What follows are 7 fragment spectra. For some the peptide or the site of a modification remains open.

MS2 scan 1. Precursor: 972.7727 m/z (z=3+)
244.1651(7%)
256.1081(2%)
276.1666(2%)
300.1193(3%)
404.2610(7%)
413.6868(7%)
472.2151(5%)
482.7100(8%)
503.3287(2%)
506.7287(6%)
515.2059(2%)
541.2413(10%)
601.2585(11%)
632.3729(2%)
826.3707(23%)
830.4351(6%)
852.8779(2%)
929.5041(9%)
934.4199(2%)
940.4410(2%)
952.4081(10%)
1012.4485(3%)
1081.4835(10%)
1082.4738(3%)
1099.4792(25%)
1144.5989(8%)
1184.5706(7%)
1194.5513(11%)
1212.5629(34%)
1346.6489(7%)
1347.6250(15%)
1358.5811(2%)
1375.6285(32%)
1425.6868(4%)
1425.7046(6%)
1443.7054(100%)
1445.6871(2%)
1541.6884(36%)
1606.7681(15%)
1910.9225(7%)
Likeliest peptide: ERADEPQWSLYPSDSQVS(+79.97)EEVKTR (fairly high)
Assignments: 276.1666 = y_2; 300.1193 = internal PSD; 404.2610 = y_3; 413.6868 = b_7²⁺; 472.2151 = b_4; 503.3287 = y_4; 506.7287 = b_8²⁺; 515.2059 = internal PSDSQ; 541.2413 = b_9-H2O²⁺; 601.2585 = b_5; 632.3729 = y_5; 826.3707 = b_7; 830.4351 = y_7-H3PO4; 852.8779 = y_14²⁺; 929.5041 = y_8-H3PO4; 1012.4485 = b_8; 1099.4792 = b_9; 1144.5989 = y_10-H3PO4; 1184.5706 = a_10; 1194.5513 = b_10-H2O; 1212.5629 = b_10; 1346.6489 = y_12-H3PO4; 1347.6250 = a_11; 1375.6285 = b_11; 1443.7054 = y_13-H3PO4; 1541.6884 = y_13; 1606.7681 = y_14-H3PO4

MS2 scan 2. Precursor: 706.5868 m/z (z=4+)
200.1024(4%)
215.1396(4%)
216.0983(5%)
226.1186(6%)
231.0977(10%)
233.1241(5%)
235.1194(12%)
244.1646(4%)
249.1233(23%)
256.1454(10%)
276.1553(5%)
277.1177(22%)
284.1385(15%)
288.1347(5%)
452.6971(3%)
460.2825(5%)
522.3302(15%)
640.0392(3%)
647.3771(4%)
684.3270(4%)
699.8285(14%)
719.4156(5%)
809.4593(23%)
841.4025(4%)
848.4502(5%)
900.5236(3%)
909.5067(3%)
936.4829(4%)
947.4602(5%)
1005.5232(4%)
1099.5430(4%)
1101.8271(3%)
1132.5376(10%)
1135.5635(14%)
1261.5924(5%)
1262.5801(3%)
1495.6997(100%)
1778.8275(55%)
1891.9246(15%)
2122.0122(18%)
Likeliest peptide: SGAQATWTELPWPHEKVD(-18.01)GALC(+57.02)MEK (very low)
Assignments: 200.1024 = internal AQ; 216.0983 = b_3; 231.0977 = internal TE; 235.1194 = internal PH; 256.1454 = internal PW-CO; 276.1553 = y_2; 284.1385 = internal PW; 288.1347 = internal TW; 699.8285 = y_12²⁺; 841.4025 = y_14²⁺; 1132.5376 = y_10; 1261.5924 = y_11; 1495.6997 = y_13; 1778.8275 = y_15; 1891.9246 = y_16; 2122.0122 = y_18

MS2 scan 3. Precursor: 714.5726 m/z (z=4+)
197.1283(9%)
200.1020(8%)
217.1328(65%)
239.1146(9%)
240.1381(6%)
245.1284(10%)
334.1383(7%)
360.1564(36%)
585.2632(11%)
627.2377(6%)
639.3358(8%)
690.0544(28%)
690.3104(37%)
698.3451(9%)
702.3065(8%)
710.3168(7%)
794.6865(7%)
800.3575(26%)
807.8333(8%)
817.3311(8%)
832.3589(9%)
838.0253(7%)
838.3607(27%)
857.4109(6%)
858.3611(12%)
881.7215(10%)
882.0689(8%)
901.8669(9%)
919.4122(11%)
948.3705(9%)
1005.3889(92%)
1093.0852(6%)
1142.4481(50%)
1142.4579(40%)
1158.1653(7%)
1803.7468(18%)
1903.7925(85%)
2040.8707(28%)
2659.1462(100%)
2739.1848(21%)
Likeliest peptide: VPFDAATLHTSTAMAAQHGMDD(-18.01)DGTGQK (very low) / VPFDAATLHTSTAMAAQHGMDDD(-18.01)GTGQK (very low)
Positional isomers that this scan does not fully resolve.
Assignments (top candidate): 197.1283 = b_2; 200.1020 = internal AQ; 217.1328 = internal PF-CO; 239.1146 = internal HT; 245.1284 = internal PF; 334.1383 = internal FDA; 360.1564 = internal PFD; 627.2377 = y_12-NH3²⁺; 702.3065 = y_7; 710.3168 = prec-NH3⁴⁺; 807.8333 = y_16²⁺; 817.3311 = y_8; 838.0253 = y_25³⁺; 857.4109 = b_17²⁺; 858.3611 = y_17²⁺; 901.8669 = y_18²⁺; 919.4122 = y_27³⁺; 948.3705 = y_9; 1005.3889 = y_10; 1142.4579 = y_11; 1903.7925 = y_19; 2040.8707 = y_20; 2659.1462 = y_26; 2739.1848 = y_27-NH3

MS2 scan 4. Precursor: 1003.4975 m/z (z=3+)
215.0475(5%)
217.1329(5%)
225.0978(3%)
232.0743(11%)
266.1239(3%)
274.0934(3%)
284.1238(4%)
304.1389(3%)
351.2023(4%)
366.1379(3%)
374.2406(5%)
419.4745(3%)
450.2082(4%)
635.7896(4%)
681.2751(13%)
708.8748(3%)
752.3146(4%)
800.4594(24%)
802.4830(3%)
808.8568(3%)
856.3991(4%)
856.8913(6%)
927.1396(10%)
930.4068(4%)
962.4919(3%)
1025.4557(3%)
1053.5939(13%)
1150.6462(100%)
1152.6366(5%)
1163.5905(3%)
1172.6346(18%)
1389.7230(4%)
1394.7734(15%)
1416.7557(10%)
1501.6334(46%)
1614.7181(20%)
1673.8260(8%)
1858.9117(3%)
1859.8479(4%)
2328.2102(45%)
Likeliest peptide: AC(+57.02)PSHQPDISSGLELPFPPGVPTLDNIK plus a sodium ion in place of a proton (+21.982 Da), site not determined (low)
Assignments: 225.0978 = internal SH; 232.0743 = b_2; 266.1239 = internal HQ; 351.2023 = internal PPGV; 374.2406 = y_3; 450.2082 = internal PSHQ; 681.2751 = b_6; 800.4594 = y_7; 856.3991 = b_16²⁺; 1053.5939 = y_10; 1150.6462 = y_11; 1394.7734 = y_13; 1501.6334 = b_14; 1614.7181 = b_15; 2328.2102 = y_22

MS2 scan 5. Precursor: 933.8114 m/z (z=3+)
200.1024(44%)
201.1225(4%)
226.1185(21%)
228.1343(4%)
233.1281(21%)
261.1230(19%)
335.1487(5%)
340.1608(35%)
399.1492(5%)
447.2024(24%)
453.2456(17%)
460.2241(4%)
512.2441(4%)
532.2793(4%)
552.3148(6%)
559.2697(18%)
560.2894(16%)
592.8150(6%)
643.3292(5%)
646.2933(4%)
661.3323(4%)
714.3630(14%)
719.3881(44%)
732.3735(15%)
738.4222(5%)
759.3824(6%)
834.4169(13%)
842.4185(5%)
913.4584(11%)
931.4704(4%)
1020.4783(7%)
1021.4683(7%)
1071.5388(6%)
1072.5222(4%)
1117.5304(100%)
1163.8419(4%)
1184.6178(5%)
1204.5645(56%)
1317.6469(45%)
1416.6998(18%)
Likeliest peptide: (+57.02)-AAPYWITAPQNLVLSPGEDGTLIC(+57.02)R (medium)
Assignments: 200.1024 = b_2; 201.1225 = internal LS; 226.1185 = internal PQ; 228.1343 = internal NL; 233.1281 = internal PY-CO; 261.1230 = internal PY; 335.1487 = y_2; 340.1608 = internal PQN; 399.1492 = internal PGED; 447.2024 = internal PYW; 453.2456 = internal PQNL; 460.2241 = b_4; 552.3148 = internal PQNLV; 559.2697 = y_10²⁺; 560.2894 = internal PYWI; 646.2933 = b_5; 661.3323 = internal PYWIT; 719.3881 = y_6; 732.3735 = internal PYWITA; 759.3824 = b_6; 834.4169 = y_7; 842.4185 = b_7-H2O; 913.4584 = b_8-H2O; 931.4704 = b_8; 1020.4783 = y_9; 1117.5304 = y_10; 1204.5645 = y_11; 1317.6469 = y_12; 1416.6998 = y_13

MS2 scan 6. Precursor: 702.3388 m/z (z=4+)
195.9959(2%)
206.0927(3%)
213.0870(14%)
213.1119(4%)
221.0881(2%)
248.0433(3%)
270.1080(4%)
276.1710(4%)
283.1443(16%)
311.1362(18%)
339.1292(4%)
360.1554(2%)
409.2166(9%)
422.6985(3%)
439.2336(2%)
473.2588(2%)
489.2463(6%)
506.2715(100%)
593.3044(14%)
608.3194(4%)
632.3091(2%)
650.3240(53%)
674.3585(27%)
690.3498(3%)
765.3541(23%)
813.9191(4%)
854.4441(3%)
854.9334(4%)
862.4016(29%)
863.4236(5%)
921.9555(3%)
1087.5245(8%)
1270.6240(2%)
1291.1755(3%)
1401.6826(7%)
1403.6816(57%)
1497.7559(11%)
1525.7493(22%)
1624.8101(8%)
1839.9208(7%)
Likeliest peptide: not identified

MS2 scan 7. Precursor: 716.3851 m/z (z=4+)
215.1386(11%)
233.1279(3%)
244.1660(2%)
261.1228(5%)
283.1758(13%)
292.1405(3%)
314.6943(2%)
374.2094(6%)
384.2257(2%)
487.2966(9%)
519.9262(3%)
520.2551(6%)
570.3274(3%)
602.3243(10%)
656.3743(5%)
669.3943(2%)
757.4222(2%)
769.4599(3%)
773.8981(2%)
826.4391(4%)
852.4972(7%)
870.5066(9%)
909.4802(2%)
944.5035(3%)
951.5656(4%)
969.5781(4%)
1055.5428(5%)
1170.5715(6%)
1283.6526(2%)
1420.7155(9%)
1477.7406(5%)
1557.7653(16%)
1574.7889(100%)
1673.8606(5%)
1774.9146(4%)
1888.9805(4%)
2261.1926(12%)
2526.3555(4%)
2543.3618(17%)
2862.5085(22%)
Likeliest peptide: no peptide assigned

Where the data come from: The sample was prepared from Homo sapiens. The proteins were cleaved with trypsin. Recorded on Q Exactive. Fragment peaks have been charge-reduced to 1+ wherever their charge could be determined.